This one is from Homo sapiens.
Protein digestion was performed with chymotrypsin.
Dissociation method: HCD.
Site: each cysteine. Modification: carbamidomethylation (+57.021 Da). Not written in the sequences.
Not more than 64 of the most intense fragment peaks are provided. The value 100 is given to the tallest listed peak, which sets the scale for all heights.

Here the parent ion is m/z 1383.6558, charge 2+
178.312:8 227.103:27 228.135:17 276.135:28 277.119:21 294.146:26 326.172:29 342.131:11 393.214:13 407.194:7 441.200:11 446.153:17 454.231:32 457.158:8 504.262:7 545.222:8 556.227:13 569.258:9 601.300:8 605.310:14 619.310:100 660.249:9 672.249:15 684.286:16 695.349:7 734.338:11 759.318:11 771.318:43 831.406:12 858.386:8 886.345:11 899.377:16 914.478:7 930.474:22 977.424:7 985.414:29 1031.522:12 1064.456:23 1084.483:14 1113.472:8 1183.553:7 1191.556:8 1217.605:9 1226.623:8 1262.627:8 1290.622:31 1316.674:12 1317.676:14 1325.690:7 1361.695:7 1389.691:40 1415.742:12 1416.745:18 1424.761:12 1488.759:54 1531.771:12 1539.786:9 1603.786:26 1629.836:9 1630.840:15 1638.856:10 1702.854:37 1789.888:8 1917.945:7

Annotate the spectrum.
294.15 is y2 +QF; 393.21 is y3 +V; 619.31 is y5 +PE; 734.34 is y6 +D; 977.42 is y8 +QD; 1064.46 is y9 +S; 504.26 is b4; 605.31 is b5 +T; 831.41 is b7 +PE; 930.47 is b8 +V; 1031.52 is b9 +T; 1191.56 is b10 +C; 1290.62 is b11 +V; 1389.69 is b12 +V; 695.35 is b12²⁺; 1488.76 is b13 +V; 1603.79 is b14 +D; 1702.85 is b15 +V; 1789.89 is b16 +S; 1917.95 is b17 +Q; 276.14 is y2-H2O; 277.12 is y2-NH3; 601.30 is y5-H2O; 1226.62 is b11-CH4SO; 1325.69 is b12-CH4SO; 1424.76 is b13-CH4SO; 1539.79 is b14-CH4SO; 1638.86 is b15-CH4SO; 1262.63 is a11; 1361.70 is a12; 227.10 is internal PE; 228.14 is internal VQ; 326.17 is internal PEV; 342.13 is internal DPE; 441.20 is internal DPEV; 446.15 is internal SQDD; 454.23 is internal PEVQ; 457.16 is internal DDPE

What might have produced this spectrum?
M(ox)ISRTPEVTCVVVDVSQDDPEVQF
Match probability: 99%

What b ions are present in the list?
b4, b5, b7, b8, b9, b10, b11, b12, b13, b14, b15, b16 and b17.

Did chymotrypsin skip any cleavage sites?
No missed sites.

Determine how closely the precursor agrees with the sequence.
The mass error is +3.0 ppm, as the calculated m/z is 1383.6517.